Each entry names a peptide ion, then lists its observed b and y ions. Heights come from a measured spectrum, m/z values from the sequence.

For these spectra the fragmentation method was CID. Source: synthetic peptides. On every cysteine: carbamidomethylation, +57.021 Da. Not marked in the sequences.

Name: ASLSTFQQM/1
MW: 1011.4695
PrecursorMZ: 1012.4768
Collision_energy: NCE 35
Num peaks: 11
359.193 2 b(4)
406.175 24 y(3)
460.240 2 b(5)
553.244 26 y(4)
607.309 14 b(6)
654.292 16 y(5)
735.367 44 b(7)
741.324 28 y(6)
854.408 26 y(7)
863.426 100 b(8)
941.440 3 y(8)

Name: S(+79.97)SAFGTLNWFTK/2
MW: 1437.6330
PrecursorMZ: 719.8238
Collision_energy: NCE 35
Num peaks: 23
248.160 8 y(2)
255.038 9 b(2)
326.075 51 b(3)
395.229 25 y(3)
455.245 2 y(7)²⁺
473.143 13 b(4)
530.165 3 b(5)
557.290 36 y(9)²⁺
581.308 27 y(4)
592.809 16 y(10)²⁺
631.212 4 b(6)
636.325 2 y(11)²⁺
695.351 44 y(5)
744.296 2 b(7)
808.435 39 y(6)
858.339 6 b(8)
909.483 24 y(7)
966.504 100 y(8)
1044.419 7 b(9)
1113.573 73 y(9)
1184.610 4 y(10)
1191.487 5 b(10)
1292.535 3 b(11)

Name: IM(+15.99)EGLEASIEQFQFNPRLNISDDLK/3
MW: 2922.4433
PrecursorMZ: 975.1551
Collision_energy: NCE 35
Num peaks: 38
375.224 2 y(3)
390.169 3 b(3)
447.191 4 b(4)
537.301 1 y(9)²⁺
560.275 4 b(5)
577.283 3 y(5)
585.828 9 y(10)²⁺
642.849 8 y(11)²⁺
689.317 6 b(6)
690.367 4 y(6)
716.383 9 y(12)²⁺
760.355 5 b(7)
780.412 12 y(13)²⁺
804.410 2 y(7)
847.387 3 b(8)
853.947 15 y(14)²⁺
917.494 8 y(8)
960.471 7 b(9)
982.497 5 y(16)²⁺
1039.039 27 y(17)²⁺
1060.528 2 b(18)²⁺
1073.595 3 y(9)
1082.555 65 y(18)²⁺
1089.513 2 b(10)
1118.074 81 y(19)²⁺
1170.648 4 y(10)
1174.091 11 b(20)²⁺
1182.595 71 y(20)²⁺
1217.572 2 b(11)
1239.137 15 y(21)²⁺
1267.648 39 y(22)²⁺
1275.121 2 b(22)²⁺
1284.691 3 y(11)
1332.169 100 y(23)²⁺
1364.640 2 b(12)
1389.176 2 b(24)²⁺
1405.687 2 y(24)²⁺
1559.818 7 y(13)

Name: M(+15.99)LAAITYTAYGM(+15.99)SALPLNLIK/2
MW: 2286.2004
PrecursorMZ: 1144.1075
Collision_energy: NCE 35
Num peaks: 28
373.281 1 y(3)
403.201 3 b(4)
487.324 4 y(4)
516.285 4 b(5)
600.408 1 y(5)
617.333 6 b(6)
697.461 100 y(6)
780.396 1 b(7)
810.545 26 y(7)
881.582 10 y(8)
952.481 6 b(9)
968.614 15 y(9)
978.529 2 y(18)²⁺
1014.048 14 y(19)²⁺
1115.544 22 b(10)
1172.671 28 y(11)
1319.601 4 b(12)
1335.734 16 y(12)
1406.771 17 y(13)
1477.670 18 b(14)
1507.819 11 y(14)
1590.754 68 b(15)
1670.882 3 y(15)
1687.807 2 b(16)
1771.930 14 y(16)
1800.891 5 b(17)
1885.014 4 y(17)
1914.934 3 b(18)

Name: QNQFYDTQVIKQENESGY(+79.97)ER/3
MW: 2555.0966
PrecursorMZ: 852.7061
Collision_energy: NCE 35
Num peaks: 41
304.162 3 y(2)
371.167 4 b(3)
410.647 1 y(6)²⁺
467.669 1 y(7)²⁺
518.236 3 b(4)
532.190 2 y(8)²⁺
547.191 5 y(3)
596.219 9 y(9)²⁺
604.213 17 y(4)
660.267 62 y(10)²⁺
681.299 13 b(5)
683.344 4 b(11)²⁺
691.245 44 y(5)
716.809 40 y(11)²⁺
747.373 3 b(12)²⁺
766.343 36 y(12)²⁺
796.326 9 b(6)
811.894 5 b(13)²⁺
820.287 19 y(6)
830.372 6 y(13)²⁺
868.916 3 b(14)²⁺
880.896 48 y(14)²⁺
897.374 1 b(7)
933.437 2 b(15)²⁺
934.330 36 y(7)
938.410 80 y(15)²⁺
976.953 2 b(16)²⁺
1005.464 2 b(17)²⁺
1019.941 100 y(16)²⁺
1025.432 3 b(8)
1063.373 8 y(8)
1093.475 86 y(17)²⁺
1124.501 4 b(9)
1126.978 2 b(18)²⁺
1157.505 15 y(18)²⁺
1191.431 6 y(9)
1214.526 5 y(19)²⁺
1237.585 7 b(10)
1319.526 6 y(10)
1432.610 3 y(11)
1531.679 4 y(12)

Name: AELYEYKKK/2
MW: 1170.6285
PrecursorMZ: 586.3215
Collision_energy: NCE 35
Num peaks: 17
201.087 19 b(2)
275.208 6 y(2)
314.171 15 b(3)
403.303 6 y(3)
429.740 6 y(6)²⁺
449.221 5 b(7)²⁺
477.234 31 b(4)
486.282 100 y(7)²⁺
550.803 8 y(8)²⁺
566.366 21 y(4)
606.277 5 b(5)
695.409 23 y(5)
769.340 8 b(6)
858.472 35 y(6)
897.435 3 b(7)
971.556 19 y(7)
1025.530 26 b(8)

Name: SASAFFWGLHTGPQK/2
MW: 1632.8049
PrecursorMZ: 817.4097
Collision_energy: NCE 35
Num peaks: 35
246.108 1 b(3)
317.146 3 b(4)
372.224 10 y(3)
390.722 1 y(7)²⁺
419.233 5 y(8)²⁺
429.246 26 y(4)
464.214 5 b(5)
512.272 8 y(9)²⁺
530.293 45 y(5)
552.767 4 b(10)²⁺
585.806 10 y(10)²⁺
603.291 26 b(11)²⁺
611.282 8 b(6)
631.801 3 b(12)²⁺
659.341 26 y(11)²⁺
667.352 37 y(6)
680.328 4 b(13)²⁺
694.859 26 y(12)²⁺
738.375 22 y(13)²⁺
744.357 7 b(14)²⁺
773.894 12 y(14)²⁺
780.436 30 y(7)
797.362 12 b(7)
837.458 97 y(8)
854.383 3 b(8)
967.467 10 b(9)
1023.537 100 y(9)
1104.526 33 b(10)
1170.605 63 y(10)
1205.574 25 b(11)
1262.595 10 b(12)
1317.674 16 y(11)
1359.648 3 b(13)
1388.711 4 y(12)
1487.707 14 b(14)

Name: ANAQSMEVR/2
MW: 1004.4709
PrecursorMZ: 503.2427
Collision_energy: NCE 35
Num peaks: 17
175.119 14 y(1)
186.087 28 b(2)
257.124 26 b(3)
274.187 25 y(2)
375.184 5 y(6)²⁺
385.183 22 b(4)
403.230 30 y(3)
410.703 21 y(7)²⁺
467.724 8 y(8)²⁺
472.215 17 b(5)
534.270 34 y(4)
603.255 10 b(6)
621.302 100 y(5)
732.298 12 b(7)
749.361 49 y(6)
820.398 64 y(7)
831.367 13 b(8)

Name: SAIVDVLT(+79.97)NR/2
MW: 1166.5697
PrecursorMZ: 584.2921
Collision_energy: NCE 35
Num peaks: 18
175.119 10 y(1)
272.160 51 b(3)
289.162 23 y(2)
341.668 2 y(5)²⁺
371.229 43 b(4)
399.181 2 y(6)²⁺
448.716 4 y(7)²⁺
470.176 56 y(3)
486.256 41 b(5)
505.258 69 y(8)²⁺
540.776 14 y(9)²⁺
682.328 17 y(5)
698.408 41 b(7)
797.355 100 y(6)
879.422 11 b(8)
896.424 62 y(7)
993.465 5 b(9)
1009.508 3 y(8)

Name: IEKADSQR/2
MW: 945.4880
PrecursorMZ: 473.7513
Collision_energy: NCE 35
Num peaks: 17
175.119 6 y(1)
243.134 13 b(2)
288.640 2 y(5)²⁺
303.178 5 y(2)
352.688 100 y(6)²⁺
371.229 7 b(3)
386.695 3 b(7)²⁺
390.210 27 y(3)
417.209 31 y(7)²⁺
442.266 27 b(4)
505.237 21 y(4)
557.293 19 b(5)
576.274 64 y(5)
644.325 5 b(6)
704.369 44 y(6)
772.384 4 b(7)
833.411 5 y(7)

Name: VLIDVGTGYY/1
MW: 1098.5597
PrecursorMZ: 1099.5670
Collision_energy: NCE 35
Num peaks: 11
441.271 5 b(4)
503.214 2 y(4)
540.339 13 b(5)
560.235 8 y(5)
597.361 7 b(6)
659.304 15 y(6)
698.408 12 b(7)
755.430 17 b(8)
774.330 16 y(7)
887.415 10 y(8)
918.493 100 b(9)

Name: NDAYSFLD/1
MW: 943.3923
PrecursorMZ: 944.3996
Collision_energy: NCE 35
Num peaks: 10
301.114 5 b(3)
394.197 2 y(3)
464.178 10 b(4)
481.229 6 y(4)
551.210 10 b(5)
644.293 11 y(5)
698.278 47 b(6)
715.330 7 y(6)
811.362 100 b(7)
830.357 2 y(7)